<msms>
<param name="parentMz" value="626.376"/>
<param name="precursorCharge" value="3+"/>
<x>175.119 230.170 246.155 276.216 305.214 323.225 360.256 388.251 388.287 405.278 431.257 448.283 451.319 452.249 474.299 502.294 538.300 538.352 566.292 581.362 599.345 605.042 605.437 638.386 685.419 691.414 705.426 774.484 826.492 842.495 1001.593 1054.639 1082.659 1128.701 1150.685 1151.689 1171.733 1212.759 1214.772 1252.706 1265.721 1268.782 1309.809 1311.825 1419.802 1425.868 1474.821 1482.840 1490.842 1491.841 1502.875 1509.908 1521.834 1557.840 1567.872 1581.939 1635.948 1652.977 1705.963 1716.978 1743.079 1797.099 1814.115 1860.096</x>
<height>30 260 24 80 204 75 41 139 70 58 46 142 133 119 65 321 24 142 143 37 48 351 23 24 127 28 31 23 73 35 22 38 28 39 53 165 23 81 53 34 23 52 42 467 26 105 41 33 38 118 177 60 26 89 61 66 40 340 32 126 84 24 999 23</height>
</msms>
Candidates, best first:
#1 (tmtpro)-M(ox)NPPK(tmtpro)FSK(tmtpro) 99%
Mods: a TMTpro tag on the N-terminus, oxidation on M1, a TMTpro tag on K5 and a TMTpro tag on K8; Matched intensity: 35%; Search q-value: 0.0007; Order not fixed by the main ion series: P4-K5
Peak annotations: 1311.825 -> y6; 605.042 -> parent-CH4SO³⁺; 502.294 -> b2-CH4SO; 305.214 -> whole tag; 566.292 -> b2; 538.352 -> y2; 451.319 -> y1; 685.419 -> y3; 452.249 -> b1; 1425.868 -> y7; 1214.772 -> y5; 599.345 -> b3-CH4SO; 1128.701 -> b5-CH4SO; 538.300 -> a2; 774.484 -> int PPK(tmtpro)F

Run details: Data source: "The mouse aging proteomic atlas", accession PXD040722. Material from Mus musculus was analysed. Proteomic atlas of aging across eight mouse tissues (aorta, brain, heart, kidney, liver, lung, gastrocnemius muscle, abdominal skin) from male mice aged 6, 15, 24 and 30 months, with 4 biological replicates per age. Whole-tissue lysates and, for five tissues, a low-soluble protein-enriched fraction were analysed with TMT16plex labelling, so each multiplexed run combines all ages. Experimental condition: strain: C57BL/6J; genotype: wild type; mixed in run: ages 6, 15, 24 and 30 months. Digest: trypsin. Measurements were performed with Orbitrap Fusion Lumos as the instrument.